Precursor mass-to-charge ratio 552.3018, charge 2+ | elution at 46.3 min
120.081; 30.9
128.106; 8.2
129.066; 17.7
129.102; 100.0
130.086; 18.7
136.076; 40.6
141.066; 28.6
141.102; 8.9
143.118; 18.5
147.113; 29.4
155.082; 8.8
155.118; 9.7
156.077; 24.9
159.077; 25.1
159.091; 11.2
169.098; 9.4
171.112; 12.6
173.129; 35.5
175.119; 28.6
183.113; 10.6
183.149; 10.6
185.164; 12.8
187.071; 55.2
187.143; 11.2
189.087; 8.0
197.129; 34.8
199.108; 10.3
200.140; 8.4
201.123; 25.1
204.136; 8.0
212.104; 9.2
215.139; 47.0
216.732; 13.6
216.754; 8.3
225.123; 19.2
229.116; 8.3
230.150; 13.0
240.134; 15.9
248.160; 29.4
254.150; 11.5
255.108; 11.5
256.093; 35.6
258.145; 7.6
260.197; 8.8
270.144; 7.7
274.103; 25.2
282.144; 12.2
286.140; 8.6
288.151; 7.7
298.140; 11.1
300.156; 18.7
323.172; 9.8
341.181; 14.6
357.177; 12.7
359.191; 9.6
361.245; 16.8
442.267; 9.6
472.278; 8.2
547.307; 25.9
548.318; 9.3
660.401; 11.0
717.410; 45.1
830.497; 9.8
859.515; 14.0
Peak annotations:
147.113,y1+ +K
248.160,y2+ +T
361.245,y3+ +L
547.307,y5+ +GE
717.410,y7+ +GL
830.497,y8+ +L
187.071,b2+ +AD
274.103,b3+ +S
129.102,y1-H2O+
130.086,y1-NH3+
230.150,y2-H2O+
472.278,y4-H2O+
256.093,b3-H2O+
159.077,a2+
240.134,int(SLG-H2O)
258.145,int(SLG)
282.144,int(LGE-H2O)
300.156,int(LGE)
357.177,int(GLGE)
Interpretation: ADSLGLGELTK
Posterior probability: 0.99
Formula: C47H82N12O18; Mass error: +1.8 ppm; Matched intensity: 42%; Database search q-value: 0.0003; Neutral mass: 1102.589 Da; Specificity: one end was not made by the enzyme; Residues whose order the peaks leave open: A1-D2, G5-L6, G7-E8

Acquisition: Experimental condition: material: conidial surface peptides (trypsin shaving); medium: potato dextrose agar. Protease: trypsin. Spectra from Q Exactive HF.